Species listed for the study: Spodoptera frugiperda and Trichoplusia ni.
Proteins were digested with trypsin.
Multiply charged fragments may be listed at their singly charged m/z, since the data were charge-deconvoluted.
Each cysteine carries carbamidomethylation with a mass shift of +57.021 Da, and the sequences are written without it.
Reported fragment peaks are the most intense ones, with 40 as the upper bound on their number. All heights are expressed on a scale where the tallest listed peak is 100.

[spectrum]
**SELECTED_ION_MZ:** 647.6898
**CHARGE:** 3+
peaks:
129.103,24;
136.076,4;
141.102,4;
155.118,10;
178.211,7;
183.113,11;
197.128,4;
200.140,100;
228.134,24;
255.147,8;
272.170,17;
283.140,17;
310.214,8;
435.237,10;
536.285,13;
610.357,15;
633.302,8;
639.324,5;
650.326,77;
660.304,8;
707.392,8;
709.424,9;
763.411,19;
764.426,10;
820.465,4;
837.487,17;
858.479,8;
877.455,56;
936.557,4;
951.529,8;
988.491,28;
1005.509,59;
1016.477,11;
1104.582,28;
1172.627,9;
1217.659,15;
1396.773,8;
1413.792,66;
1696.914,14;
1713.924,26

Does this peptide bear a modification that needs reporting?
Yes: deamidation on N3.

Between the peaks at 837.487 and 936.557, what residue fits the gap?
Observed difference: 99.070. Matching residue: valine (V). Residue mass: 99.068.

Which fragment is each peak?
y(2) +PR: 272.170
y(3) +Y: 435.237
y(4) +T: 536.285
y(5) +N: 650.326
y(6) +I: 763.411
y(7) +N: 877.455
y(8) +Q: 1005.509
y(9) +V: 1104.582
y(10) +L: 1217.659
y(12) +PV: 1413.792
y(12)++: 707.392
y(15) +N(deam)GK: 1713.924
b(2) +NI: 228.134
b(8): 837.487
b(9) +V: 936.557
y(2)-NH3: 255.147
y(5)-NH3: 633.302
y(8)-NH3: 988.491
y(12)-NH3: 1396.773
y(15)-NH3: 1696.914
b(8)-NH3: 820.465
a(2): 200.140
internal-PV: 197.128
internal-PVL: 310.214
imm(Y): 136.076

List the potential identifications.
NIN(deam)GKPVLVQNINTYPR [0.85]; other [0.15]